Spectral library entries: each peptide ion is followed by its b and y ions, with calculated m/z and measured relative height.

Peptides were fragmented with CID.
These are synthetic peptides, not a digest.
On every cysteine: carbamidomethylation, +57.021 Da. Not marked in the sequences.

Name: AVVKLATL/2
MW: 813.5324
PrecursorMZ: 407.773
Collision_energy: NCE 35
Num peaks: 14
132.102 40 y1+
171.113 280 b2+
233.150 90 y2+
270.181 60 b3+
304.187 10 y3+
322.721 40 y6++
342.226 20 b7++
372.255 40 y7++
417.271 10 y4+
511.360 20 b5+
545.366 130 y5+
582.397 110 b6+
644.434 999 y6+
683.445 160 b7+

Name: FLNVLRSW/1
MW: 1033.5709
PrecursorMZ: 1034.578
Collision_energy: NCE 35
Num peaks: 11
292.129 40 y2+
375.203 370 b3+
448.230 30 y3+
474.271 220 b4+
561.314 90 y4+
587.355 220 b5+
660.383 140 y5+
743.456 999 b6+
774.426 190 y6+
830.488 759 b7+
887.510 70 y7+

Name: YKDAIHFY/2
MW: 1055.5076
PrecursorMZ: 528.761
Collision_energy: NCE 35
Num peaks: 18
182.081 170 y1+
292.166 260 b2+
296.160 20 b5++
325.668 20 y5++
329.150 270 y2+
364.690 100 b6++
407.193 110 b3+
438.224 400 b7++
447.229 310 y7++
466.208 270 y3+
478.230 40 b4+
579.293 90 y4+
591.314 110 b5+
650.330 160 y5+
728.373 420 b6+
765.357 999 y6+
875.441 130 b7+
893.452 50 y7+

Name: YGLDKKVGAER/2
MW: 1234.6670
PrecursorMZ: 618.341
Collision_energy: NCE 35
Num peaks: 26
175.119 30 y1+
221.092 90 b2+
289.153 40 b5++
304.162 30 y2+
330.195 20 y6++
334.176 90 b3+
375.199 50 y3+
394.243 200 y7++
431.245 30 b8++
432.220 699 y4+
449.203 500 b4+
451.756 140 y8++
508.298 240 y9++
531.289 879 y5+
536.809 410 y10++
577.298 150 b5+
659.383 999 y6+
705.393 200 b6+
787.478 839 y7+
804.461 200 b7+
861.483 40 b8+
902.505 250 y8+
932.520 60 b9+
1015.589 20 y9+
1061.563 190 b10+
1072.611 20 y10+

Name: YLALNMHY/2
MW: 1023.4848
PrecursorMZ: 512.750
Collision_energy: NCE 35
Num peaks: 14
182.081 30 y1+
277.155 350 b2+
319.140 20 y2+
348.192 120 b3+
422.213 30 b7++
431.218 30 y7++
450.181 30 y3+
461.276 40 b4+
564.224 140 y4+
575.319 10 b5+
677.308 180 y5+
748.345 999 y6+
843.418 30 b7+
861.429 30 y7+

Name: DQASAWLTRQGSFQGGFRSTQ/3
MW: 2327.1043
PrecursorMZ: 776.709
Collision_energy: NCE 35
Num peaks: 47
244.093 70 b2+
248.124 10 y2+
315.130 50 b3+
335.156 20 y3+
376.688 10 y7++
402.162 30 b4+
440.717 20 y8++
473.199 40 b5+
491.257 80 y4+
514.251 90 y9++
515.259 70 b9++
557.767 30 y10++
579.289 50 b10++
586.278 50 y11++
607.799 70 b11++
638.326 130 y5+
650.307 80 y12++
651.315 170 b12++
659.278 90 b6+
695.347 290 y6+
724.849 140 b13++
728.358 490 y13++
752.369 559 y7+
788.879 170 b14++
817.390 210 b15++
835.424 370 y15++
845.900 90 b16++
873.410 70 b8+
880.427 200 y8+
919.434 250 b17++
928.464 490 y16++
963.982 150 y17++
997.485 300 b18++
1007.498 370 y18++
1027.496 160 y9+
1029.511 130 b9+
1041.001 70 b19++
1043.017 300 y19++
1091.525 999 b20++
1107.046 20 y20++
1114.528 30 y10+
1157.570 50 b10+
1171.549 40 y11+
1214.591 30 b11+
1299.608 30 y12+
1301.623 60 b12+
1448.692 10 b13+

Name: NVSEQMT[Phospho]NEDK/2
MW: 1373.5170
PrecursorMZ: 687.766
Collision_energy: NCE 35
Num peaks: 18
214.119 160 b2+
262.140 80 y2+
301.151 60 b3+
391.182 30 y3+
430.193 50 b4+
473.173 30 y7++
505.225 130 y4+
537.694 10 y8++
558.252 100 b5+
581.210 190 y9++
630.744 500 y10++
817.280 210 y6+
945.338 60 y7+
984.349 20 b8+
1074.381 160 y8+
1113.392 50 b9+
1161.413 999 y9+
1228.419 120 b10+

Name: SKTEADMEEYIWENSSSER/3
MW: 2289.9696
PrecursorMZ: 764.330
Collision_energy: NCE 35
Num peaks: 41
259.134 39 b5++
283.132 26 y5++
304.162 91 y2+
317.182 26 b3+
382.168 26 b7++
391.194 221 y3+
404.675 52 y7++
446.225 52 b4+
478.226 285 y4+
497.715 480 y8++
511.211 65 b9++
517.262 78 b5+
554.257 65 y9++
565.258 246 y5+
592.742 143 b10++
632.289 104 b6+
635.789 454 y10++
649.284 545 b11++
679.301 999 y6+
700.310 246 y11++
742.324 895 b12++
806.845 441 b13++
808.343 506 y7+
830.351 78 y13++
863.867 117 b14++
887.865 39 y14++
892.372 65 b8+
907.383 169 b15++
923.383 52 y15++
950.899 311 b16++
987.905 65 y16++
994.422 960 y8+
1021.414 143 b9+
1038.429 52 y17++
1058.936 117 b18++
1107.506 143 y9+
1184.478 182 b10+
1270.570 52 y10+
1297.562 350 b11+
1399.612 26 y11+
1483.641 26 b12+

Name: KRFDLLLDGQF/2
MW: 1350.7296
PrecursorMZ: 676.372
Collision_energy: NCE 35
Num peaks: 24
285.203 40 b2+
294.145 20 y2+
351.166 80 y3+
387.237 10 b6++
432.272 20 b3+
443.779 40 b7++
466.193 50 y4+
501.293 310 b8++
529.803 70 b9++
547.299 330 b4+
579.277 210 y5+
593.833 999 b10++
612.325 10 y10++
660.383 170 b5+
692.361 50 y6+
773.467 420 b6+
805.445 140 y7+
886.551 579 b7+
920.472 20 y8+
1001.578 839 b8+
1058.599 130 b9+
1067.541 20 y9+
1186.658 30 b10+
1223.642 50 y10+

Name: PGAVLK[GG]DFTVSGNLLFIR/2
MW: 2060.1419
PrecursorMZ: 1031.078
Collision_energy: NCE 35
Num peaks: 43
325.187 80 b4+
435.271 180 y3+
438.271 80 b5+
509.806 10 y9++
522.280 10 b9++
548.355 140 y4+
560.330 10 y10++
571.814 20 b10++
615.330 10 b11++
643.841 10 b12++
661.440 80 y5+
680.409 260 b6+
691.377 10 y12++
700.862 20 b13++
757.404 20 b14++
775.482 100 y6+
795.436 300 b7+
812.446 80 y13++
813.946 20 b15++
832.504 300 y7+
868.988 60 y14++
887.480 20 b16++
918.523 80 y15++
919.536 999 y8+
942.504 250 b8+
944.022 90 b17++
954.041 60 y16++
982.552 60 y17++
1018.604 310 y9+
1043.552 90 b9+
1119.652 430 y10+
1142.620 460 b10+
1229.652 130 b11+
1266.720 460 y11+
1286.674 30 b12+
1381.747 739 y12+
1400.717 30 b13+
1513.801 70 b14+
1623.885 300 y13+
1626.885 190 b15+
1736.969 140 y14+
1773.953 50 b16+
1887.037 130 b17+

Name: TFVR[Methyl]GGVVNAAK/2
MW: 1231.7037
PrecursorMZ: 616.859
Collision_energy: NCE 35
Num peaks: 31
218.150 160 y2+
249.123 60 b2+
289.187 140 y3+
301.187 70 y6++
316.679 30 b6++
329.698 30 y7++
348.192 60 b3+
358.208 30 y8++
366.214 50 b7++
403.230 180 y4+
415.748 50 b8++
443.267 40 y9++
472.769 250 b9++
492.801 80 y10++
502.298 270 y5+
508.288 430 b10++
518.309 150 b4+
543.806 160 b11++
566.335 100 y11++
575.330 80 b5+
601.367 170 y6+
632.352 40 b6+
658.388 50 y7+
715.410 250 y8+
731.420 430 b7+
830.488 490 b8+
885.526 30 y9+
944.531 330 b9+
984.595 20 y10+
1015.568 490 b10+
1086.605 999 b11+

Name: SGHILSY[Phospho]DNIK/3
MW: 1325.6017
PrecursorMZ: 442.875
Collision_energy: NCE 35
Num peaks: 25
130.602 10 y2++
147.113 40 y1+
245.137 20 y4++
254.648 60 b5++
260.197 40 y2+
282.120 50 b3+
298.164 60 b6++
366.652 20 y5++
374.240 80 y3+
395.204 140 b4+
410.168 999 y6++
419.678 80 b7++
466.710 130 y7++
477.192 50 b8++
489.267 220 y4+
508.288 350 b5+
523.252 20 y8++
534.213 70 b9++
590.755 60 b10++
591.781 20 y9++
595.320 70 b6+
620.292 80 y10++
732.296 210 y5+
819.328 180 y6+
1067.419 20 b9+

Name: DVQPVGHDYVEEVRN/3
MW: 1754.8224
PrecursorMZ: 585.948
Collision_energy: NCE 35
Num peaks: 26
215.103 100 b2+
289.162 40 y2+
323.661 40 y5++
343.161 140 b3+
373.196 30 y6++
388.230 70 y3+
440.214 30 b4+
454.727 40 y7++
506.230 60 b9++
512.241 20 y8++
517.273 110 y4+
539.282 40 b5+
555.764 170 b10++
609.281 90 y10++
620.286 110 b11++
646.315 220 y5+
658.815 20 y11++
684.807 80 b12++
707.341 999 y12++
733.363 10 b7+
734.341 50 b13++
745.384 40 y6+
771.371 470 y13++
812.392 100 b14++
1011.453 30 b9+
1110.521 30 b10+